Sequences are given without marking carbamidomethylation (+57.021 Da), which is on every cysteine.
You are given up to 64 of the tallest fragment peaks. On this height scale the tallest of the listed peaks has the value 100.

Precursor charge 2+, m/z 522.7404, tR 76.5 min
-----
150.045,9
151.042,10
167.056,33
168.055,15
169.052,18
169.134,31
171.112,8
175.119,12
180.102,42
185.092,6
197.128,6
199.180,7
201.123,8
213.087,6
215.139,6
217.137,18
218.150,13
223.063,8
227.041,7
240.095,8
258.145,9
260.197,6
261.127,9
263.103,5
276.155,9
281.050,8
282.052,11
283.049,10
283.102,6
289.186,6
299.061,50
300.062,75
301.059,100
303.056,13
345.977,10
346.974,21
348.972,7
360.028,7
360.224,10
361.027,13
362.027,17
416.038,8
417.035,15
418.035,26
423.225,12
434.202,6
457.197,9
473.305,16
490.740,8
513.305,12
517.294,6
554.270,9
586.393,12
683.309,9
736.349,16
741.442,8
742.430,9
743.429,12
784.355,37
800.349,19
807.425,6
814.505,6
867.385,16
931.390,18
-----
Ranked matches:
#1 LM[+15.9949]TEMFEK	0.90
Chemical formula: C45H73N9O15S2; Mass error: -0.5 ppm; Intensity explained: 14%; Bonds covered: 6 of 7; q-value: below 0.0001; Source protein: Putative carboxymethylenebutenolidase (aq_1997, O67802); Organism: Aquifex aeolicus; Residues whose order the peaks leave open: E7-K8
Assigned peaks:
- 784.36: y6+
- 931.39: y7+
- 423.23: y3+
- 554.27: y4+
- 258.15: y2-H2O+
- 457.20: y7-H2O++
- 683.31: y5+
- 276.16: y2+
- 261.13: b2+
- 490.74: p-CH4SO++
- 197.13: b2-CH4SO+
Probable co-eluting peptide: QTDLLLAAAK (2+, m/z 522.31): y2+ 218.15, y3+ 289.19, y4+ 360.22, y6+ 586.39, y8+ 814.51

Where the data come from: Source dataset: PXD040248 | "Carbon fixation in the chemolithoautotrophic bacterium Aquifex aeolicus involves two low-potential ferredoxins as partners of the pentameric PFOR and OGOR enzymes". In terms of species, the sample is from Aquifex aeolicus. Sample details: strain: VF5; material: cells; medium: SME mineral medium with thiosulfate under H2/CO2; time: late exponential phase; extract: total protein extract (5% SDS), S-Trap digestion. The peptides come from proteins digested with trypsin. The instrument in this experiment was Q Exactive; ions were fragmented by HCD.